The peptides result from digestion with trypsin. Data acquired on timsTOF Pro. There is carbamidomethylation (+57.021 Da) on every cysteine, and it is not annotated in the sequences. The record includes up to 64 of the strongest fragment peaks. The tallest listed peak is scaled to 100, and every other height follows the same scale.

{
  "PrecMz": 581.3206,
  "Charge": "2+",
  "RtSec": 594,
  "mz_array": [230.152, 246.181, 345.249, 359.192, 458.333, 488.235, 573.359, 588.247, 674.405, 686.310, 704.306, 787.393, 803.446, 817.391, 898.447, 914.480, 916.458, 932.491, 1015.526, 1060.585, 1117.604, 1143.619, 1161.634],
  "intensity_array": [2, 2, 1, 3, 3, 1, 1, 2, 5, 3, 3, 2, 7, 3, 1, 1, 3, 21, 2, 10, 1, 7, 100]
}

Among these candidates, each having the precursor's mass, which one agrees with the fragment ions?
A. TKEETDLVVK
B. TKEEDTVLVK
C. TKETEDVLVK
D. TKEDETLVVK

A = TKEETDLVVK. Match counts for b and y ions: 15 for A, 12 for B, 11 for C and 12 for D.

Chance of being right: 99%
Identified fragments:
230.152,b2
246.181,y2
345.249,y3
359.192,b3
458.333,y4
488.235,b4
573.359,y5
674.405,y6
704.306,b6
803.446,y7
817.391,b7
898.447,b8-H2O
914.480,y8-H2O
916.458,b8
932.491,y8
1015.526,b9
1060.585,y9
1161.634,prec